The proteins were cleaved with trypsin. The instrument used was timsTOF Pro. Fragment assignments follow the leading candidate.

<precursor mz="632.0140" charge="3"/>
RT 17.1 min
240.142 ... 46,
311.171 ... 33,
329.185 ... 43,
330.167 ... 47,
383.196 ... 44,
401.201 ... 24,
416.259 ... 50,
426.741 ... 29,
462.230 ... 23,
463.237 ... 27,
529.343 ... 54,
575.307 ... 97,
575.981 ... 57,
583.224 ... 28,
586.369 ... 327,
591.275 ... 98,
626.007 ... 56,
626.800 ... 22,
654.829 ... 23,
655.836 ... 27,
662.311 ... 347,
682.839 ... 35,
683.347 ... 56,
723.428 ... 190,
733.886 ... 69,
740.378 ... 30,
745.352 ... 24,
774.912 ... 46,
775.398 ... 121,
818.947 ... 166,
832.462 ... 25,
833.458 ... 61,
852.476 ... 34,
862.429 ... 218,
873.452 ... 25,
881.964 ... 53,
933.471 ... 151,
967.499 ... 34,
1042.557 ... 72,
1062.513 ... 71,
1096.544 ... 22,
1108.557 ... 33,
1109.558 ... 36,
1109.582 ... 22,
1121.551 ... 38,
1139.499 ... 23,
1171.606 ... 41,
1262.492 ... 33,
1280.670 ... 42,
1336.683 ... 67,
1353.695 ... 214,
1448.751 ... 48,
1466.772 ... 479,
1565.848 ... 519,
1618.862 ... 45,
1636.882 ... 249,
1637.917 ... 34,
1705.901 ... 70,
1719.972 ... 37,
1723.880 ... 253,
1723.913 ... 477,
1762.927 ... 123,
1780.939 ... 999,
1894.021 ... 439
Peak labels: y4 at 416.259 | y5 at 529.343 | y6 at 586.369 | y7 at 723.428 | y8 at 852.476 | y8^2+ at 426.741 | y9 at 967.499 | y10 at 1096.544 | y12 at 1353.695 | y13 at 1466.772 | y13^2+ at 733.886 | y14 at 1565.848 | y15 at 1636.882 | y15^2+ at 818.947 | y16 at 1723.913 | y16^3+ at 575.307 | y17 at 1780.939 | b4 at 329.185 | b10 at 1042.557 | b11 at 1171.606 | b12^2+ at 654.829 | b13^2+ at 683.347 | b15^2+ at 775.398 | y12-NH3 at 1336.683 | y13-H2O at 1448.751 | y14-NH3^2+ at 774.912 | y15-H2O at 1618.862 | y16-H2O at 1705.901 | y17-H2O at 1762.927 | y17-H2O^2+ at 881.964 | b4-H2O at 311.171 | prec-H2O^3+ at 626.007 | prec at 1894.021
Top hit: LGSAVITREDEHGLALGR [secure]
Elemental formula: C80H136N26O27 | Mass error: +7.0 ppm | Residues the ladder does not order: T7-R8, L16-R18